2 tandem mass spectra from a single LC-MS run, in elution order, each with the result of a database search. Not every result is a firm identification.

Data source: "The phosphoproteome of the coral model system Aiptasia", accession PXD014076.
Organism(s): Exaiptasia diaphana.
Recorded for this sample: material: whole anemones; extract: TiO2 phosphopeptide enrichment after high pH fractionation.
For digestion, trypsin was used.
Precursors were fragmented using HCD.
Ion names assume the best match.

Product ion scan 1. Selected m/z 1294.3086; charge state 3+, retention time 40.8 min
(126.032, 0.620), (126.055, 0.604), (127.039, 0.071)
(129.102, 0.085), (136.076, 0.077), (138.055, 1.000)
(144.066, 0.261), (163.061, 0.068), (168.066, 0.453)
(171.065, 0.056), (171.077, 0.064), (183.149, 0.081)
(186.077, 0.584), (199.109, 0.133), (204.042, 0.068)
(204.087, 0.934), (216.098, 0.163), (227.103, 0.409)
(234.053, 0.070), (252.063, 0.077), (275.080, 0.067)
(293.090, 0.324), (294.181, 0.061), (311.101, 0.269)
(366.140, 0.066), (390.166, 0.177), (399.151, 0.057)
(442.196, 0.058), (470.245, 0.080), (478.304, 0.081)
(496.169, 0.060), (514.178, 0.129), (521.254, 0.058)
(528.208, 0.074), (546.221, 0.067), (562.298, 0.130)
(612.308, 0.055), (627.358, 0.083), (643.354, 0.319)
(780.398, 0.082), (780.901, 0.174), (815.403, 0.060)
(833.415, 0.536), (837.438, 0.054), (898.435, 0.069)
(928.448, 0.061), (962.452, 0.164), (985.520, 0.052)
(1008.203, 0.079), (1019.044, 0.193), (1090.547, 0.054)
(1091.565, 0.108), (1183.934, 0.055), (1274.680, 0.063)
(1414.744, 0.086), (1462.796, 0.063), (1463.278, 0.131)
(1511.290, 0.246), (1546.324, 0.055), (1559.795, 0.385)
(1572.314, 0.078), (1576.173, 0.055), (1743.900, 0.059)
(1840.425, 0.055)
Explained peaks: 833.415 = y8; 1559.795 = y15; 1511.290 = y30 2+; 1019.044 = y20 2+; 390.166 = int PEY; 780.901 = y15 2+ isotope; 962.452 = y9; 216.098 = b2; 562.298 = y5; 129.102 = y1-H2O; 780.398 = y15 2+; 478.304 = int PPVAL; 470.245 = int PGMAI; 136.076 = immonium Y; 1462.796 = y29 2+; 1274.680 = y12; 294.181 = y2; 815.403 = y8-H2O; 1743.900 = y17; 442.196 = b4; 1090.547 = y10
Hits:
1. SQPEYSS[+79.9663]PPPPSRPGQAPPVALPGMAIKEPSSGPNFK via the M+1 peak [60%]
2. SQPEYS[+79.9663]SPPPPSRPGQAPPVALPGMAIKEPSSGPNFK via the M+1 peak [25%]
3. something unlisted [15%]

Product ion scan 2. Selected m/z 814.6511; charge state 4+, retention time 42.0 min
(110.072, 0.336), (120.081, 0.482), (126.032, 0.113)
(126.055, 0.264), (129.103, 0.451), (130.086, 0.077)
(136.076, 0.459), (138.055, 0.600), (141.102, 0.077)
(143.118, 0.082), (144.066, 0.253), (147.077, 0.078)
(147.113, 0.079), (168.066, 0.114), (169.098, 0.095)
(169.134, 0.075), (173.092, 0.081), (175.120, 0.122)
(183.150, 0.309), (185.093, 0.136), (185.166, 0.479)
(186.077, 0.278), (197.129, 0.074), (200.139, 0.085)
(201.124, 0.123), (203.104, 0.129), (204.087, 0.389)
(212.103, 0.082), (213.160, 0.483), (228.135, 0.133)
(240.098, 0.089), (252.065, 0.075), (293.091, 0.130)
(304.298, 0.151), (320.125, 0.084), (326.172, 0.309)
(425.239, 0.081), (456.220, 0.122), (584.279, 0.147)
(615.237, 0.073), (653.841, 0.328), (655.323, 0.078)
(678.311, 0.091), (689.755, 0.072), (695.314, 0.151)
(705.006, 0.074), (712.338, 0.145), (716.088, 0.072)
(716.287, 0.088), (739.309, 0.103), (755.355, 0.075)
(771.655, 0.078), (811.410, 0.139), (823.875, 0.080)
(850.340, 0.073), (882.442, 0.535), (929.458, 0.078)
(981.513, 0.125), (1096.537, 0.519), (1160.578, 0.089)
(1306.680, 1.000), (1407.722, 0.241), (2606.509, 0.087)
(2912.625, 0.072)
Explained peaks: 1306.680 = y12; 882.442 = y8; 1096.537 = b10; 213.160 = b2; 120.081 = immonium F; 185.166 = a2; 129.103 = y1-H2O; 110.072 = immonium H; 653.841 = y12 2+; 326.172 = int PID; 1407.722 = y13; 695.314 = y6-NH3; 584.279 = y5; 712.338 = y6; 811.410 = y7; 185.093 = int TT-H2O; 228.135 = int LN; 203.104 = int TT; 981.513 = y9; 201.124 = int VT; 456.220 = y4; 200.139 = int LN-CO; 320.125 = int DGF; 425.239 = int PIDV; 147.113 = y1; 130.086 = y1-NH3
Hits:
1. VLLNNDGNQQVTTEDGFTPIDVAVQQGHDK via the M+3 peak [45%]
2. VLLN[+0.9840]NDGNQQVTTEDGFTPIDVAVQQGHDK via the M+2 peak [15%]
3. VLLNNDGN[+0.9840]QQVTTEDGFTPIDVAVQQGHDK via the M+2 peak [10%]
4. VLLNN[+0.9840]DGNQQVTTEDGFTPIDVAVQQGHDK via the M+2 peak [10%]
5. something unlisted [20%]